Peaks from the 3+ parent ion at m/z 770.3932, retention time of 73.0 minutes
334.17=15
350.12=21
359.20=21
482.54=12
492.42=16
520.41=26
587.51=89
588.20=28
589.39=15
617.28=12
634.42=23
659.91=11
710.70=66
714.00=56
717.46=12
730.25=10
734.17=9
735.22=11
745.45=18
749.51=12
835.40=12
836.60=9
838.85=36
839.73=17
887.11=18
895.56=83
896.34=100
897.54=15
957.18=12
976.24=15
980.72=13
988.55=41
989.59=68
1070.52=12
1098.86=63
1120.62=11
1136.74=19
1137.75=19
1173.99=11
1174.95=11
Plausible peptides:
1. LGYWNQQM(ox)VPIKEMTDVLK 98%
PTMs: oxidation on M8 | Formula: C104H165N25O30S2 | Calculated mass: 2308.1596 Da | Explained intensity: 58% | Backbone bonds with an ion: 10 of 18 | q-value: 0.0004 | From protein: Transcription elongation factor SPT5 (SUPT5H, O00267) | Protein's organism: Homo sapiens
Marked peaks: y10++ = 587.51, y15++ = 895.56, y12++ = 710.70, y18++ = 1098.86, y17+++ = 714.00, y16++ = 988.55, y14++ = 838.85, b4 = 520.41, b5 = 634.42, y3 = 359.20, b9 = 1136.74, b6-NH3 = 745.45, b16++ = 976.24, b3 = 334.17, y17++ = 1070.52, y7 = 835.40, y8++ = 482.54, b5-NH3 or b10++ = 617.28

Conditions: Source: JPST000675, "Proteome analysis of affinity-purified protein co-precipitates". Sample origin: Homo sapiens. Proteins co-purifying with affinity-purified constructs from nucleosome/chromatin fractions of HEK293T cells were identified by mass spectrometry. Experimental condition: strain: HEK293T; material: nucleosome/chromatin fraction; extract: affinity purification. enzyme=trypsin. Fragment masses are of low resolution, good to about 0.5 m/z.